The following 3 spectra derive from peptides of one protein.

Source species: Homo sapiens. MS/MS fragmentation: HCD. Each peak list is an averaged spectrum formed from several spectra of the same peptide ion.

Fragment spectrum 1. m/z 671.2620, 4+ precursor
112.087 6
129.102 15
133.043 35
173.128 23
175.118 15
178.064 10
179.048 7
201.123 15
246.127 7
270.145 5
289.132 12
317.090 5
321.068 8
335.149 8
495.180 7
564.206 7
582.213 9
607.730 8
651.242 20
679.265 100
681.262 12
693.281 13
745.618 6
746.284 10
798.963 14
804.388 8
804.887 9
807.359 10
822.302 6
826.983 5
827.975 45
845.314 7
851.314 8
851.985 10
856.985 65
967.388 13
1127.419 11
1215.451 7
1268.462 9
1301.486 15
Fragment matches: y1 +R (175.12), y2 +C[Carbamidomethyl] (335.15), y3 +C[Carbamidomethyl] (495.18), y4 +S (582.21), y5 +P (679.27), y6 +K (807.36), y7 +C[Carbamidomethyl] (967.39), y8 +C[Carbamidomethyl] (1127.42), y9^2 +S (607.73), y10 +S (1301.49), y10^2 (651.24), y17^3 (745.62), y18^3 +C[Carbamidomethyl] (798.96), y19^3 +S (827.98), y20^3 +S (856.99), b2 +IS (201.12), b10 (1268.46), y4-18 (564.21), b3-18 (270.15), a2 (173.13), internal C[Carbamidomethyl]K (289.13), internal C[Carbamidomethyl]C[Carbamidomethyl] (321.07), R-17 immonium (112.09), C(cam) immonium (133.04)
First choice: ISSC[Carbamidomethyl]C[Carbamidomethyl]RPSC[Carbamidomethyl]C[Carbamidomethyl]ISSC[Carbamidomethyl]C[Carbamidomethyl]KPSC[Carbamidomethyl]C[Carbamidomethyl]R, probability 99%

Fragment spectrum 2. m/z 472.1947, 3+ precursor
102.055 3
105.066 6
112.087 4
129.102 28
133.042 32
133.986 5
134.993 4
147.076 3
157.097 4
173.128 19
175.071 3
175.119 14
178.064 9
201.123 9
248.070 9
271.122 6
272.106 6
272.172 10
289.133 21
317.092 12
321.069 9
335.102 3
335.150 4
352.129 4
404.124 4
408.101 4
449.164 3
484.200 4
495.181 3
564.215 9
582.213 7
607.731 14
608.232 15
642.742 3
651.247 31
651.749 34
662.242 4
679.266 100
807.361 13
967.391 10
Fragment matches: y1 +R (175.12), y2 +C[Carbamidomethyl] (335.15), y3 +C[Carbamidomethyl] (495.18), y4 +S (582.21), y5 +P (679.27), y6 +K (807.36), y7 +C[Carbamidomethyl] (967.39), y7^2 (484.20), y8^2 +C[Carbamidomethyl] (564.22), y9^2 +S (607.73), y10^2 +S (651.25), b2 +IS (201.12), y5-17 (662.24), a2 (173.13), internal SS-28 (147.08), internal SS (175.07), internal SC[Carbamidomethyl] (248.07), internal C[Carbamidomethyl]K (289.13), internal SSC[Carbamidomethyl]-18 (317.09), internal C[Carbamidomethyl]C[Carbamidomethyl] (321.07), internal SSC[Carbamidomethyl] (335.10), internal SC[Carbamidomethyl]C[Carbamidomethyl] (408.10), internal C[Carbamidomethyl]C[Carbamidomethyl]K (449.16), R-17 immonium (112.09), C(cam) immonium (133.04), y9^2 M+1 (608.23), y10^2 M+1 (651.75)
First choice: ISSC[Carbamidomethyl]C[Carbamidomethyl]KPSC[Carbamidomethyl]C[Carbamidomethyl]R, probability 99%

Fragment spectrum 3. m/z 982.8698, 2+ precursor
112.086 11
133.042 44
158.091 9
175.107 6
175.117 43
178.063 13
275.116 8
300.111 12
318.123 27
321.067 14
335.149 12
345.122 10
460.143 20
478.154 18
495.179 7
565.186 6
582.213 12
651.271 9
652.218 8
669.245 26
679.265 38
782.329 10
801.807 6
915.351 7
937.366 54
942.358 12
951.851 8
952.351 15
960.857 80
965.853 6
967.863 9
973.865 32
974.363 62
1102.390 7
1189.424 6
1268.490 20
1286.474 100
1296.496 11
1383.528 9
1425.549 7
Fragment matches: y1 +R (175.12), y2 +C[Carbamidomethyl] (335.15), y3 +C[Carbamidomethyl] (495.18), y4 +S (582.21), y5 +S (669.25), y6 +I (782.33), y7 +C[Carbamidomethyl] (942.36), y8 +C[Carbamidomethyl] (1102.39), y9 +S (1189.42), y10 +P (1286.47), y12^2 +C[Carbamidomethyl]R (801.81), b5 (679.27), b10 (1296.50), b11 +S (1383.53), y1-17 (158.09), y2-17 (318.12), y3-17 (478.15), y4-17 (565.19), y5-17 (652.22), y11-17 (1425.55), b3-18 (345.12), a2 (175.11), a5 (651.27), a10 (1268.49), precursor-18^2 (973.87), precursor-17^2 (974.36), internal C[Carbamidomethyl]C[Carbamidomethyl] (321.07), R-17 immonium (112.09), C(cam) immonium (133.04)
First choice: TTC[Carbamidomethyl]C[Carbamidomethyl]RPSC[Carbamidomethyl]C[Carbamidomethyl]ISSC[Carbamidomethyl]C[Carbamidomethyl]R, probability 99%

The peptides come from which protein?
Keratin-associated protein 4-3 (KRTAP4-3, Q9BYR4).

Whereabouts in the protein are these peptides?
TTCCRPSCCISSCCR (37-51), ISSCCRPSCCISSCCKPSCCR (46-66), ISSCCKPSCCR (56-66).

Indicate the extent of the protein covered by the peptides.
Together they cover 30 out of 195 residues (15%).